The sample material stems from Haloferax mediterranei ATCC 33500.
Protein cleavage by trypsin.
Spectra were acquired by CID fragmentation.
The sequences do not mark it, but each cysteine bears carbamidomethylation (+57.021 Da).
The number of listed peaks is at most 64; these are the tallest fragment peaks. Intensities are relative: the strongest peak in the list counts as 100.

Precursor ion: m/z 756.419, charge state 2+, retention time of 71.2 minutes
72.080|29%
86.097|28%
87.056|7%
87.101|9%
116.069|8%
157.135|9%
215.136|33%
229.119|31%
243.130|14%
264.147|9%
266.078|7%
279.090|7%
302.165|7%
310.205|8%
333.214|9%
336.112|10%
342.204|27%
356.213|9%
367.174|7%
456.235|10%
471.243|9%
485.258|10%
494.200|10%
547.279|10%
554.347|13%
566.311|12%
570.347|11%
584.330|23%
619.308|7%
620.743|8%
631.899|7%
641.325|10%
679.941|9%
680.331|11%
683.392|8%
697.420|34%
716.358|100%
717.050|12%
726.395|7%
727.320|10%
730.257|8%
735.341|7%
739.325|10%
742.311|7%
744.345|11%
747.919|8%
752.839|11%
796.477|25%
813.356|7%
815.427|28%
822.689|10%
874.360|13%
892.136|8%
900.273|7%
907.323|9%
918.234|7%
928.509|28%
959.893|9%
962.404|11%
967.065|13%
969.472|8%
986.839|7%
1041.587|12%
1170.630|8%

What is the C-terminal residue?
Lysine, i.e. K.

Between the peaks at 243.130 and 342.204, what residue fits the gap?
Delta = 99.074; match: valine (V) (residue mass 99.068).

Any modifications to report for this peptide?
No, there is none to report.

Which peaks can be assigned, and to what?
y5 at 619.308, y6 at 716.358, y7 at 815.427, y8 at 928.509, y9 at 1041.587, y10 at 1170.630, b2 at 243.130, b3 at 342.204, b4 at 471.243, b5 at 584.330, b6 at 697.420, b7 at 796.477, y12-NH3²⁺ at 683.392, b5-H2O at 566.311, a2 at 215.136, parent-NH3²⁺ at 747.919, internal VE at 229.119, imm V at 72.080, imm L/I at 86.097

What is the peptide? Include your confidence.
EIVELLVPESQQK
Confidence: secure
Also possible: -

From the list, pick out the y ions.
y5, y6, y7, y8, y9 and y10.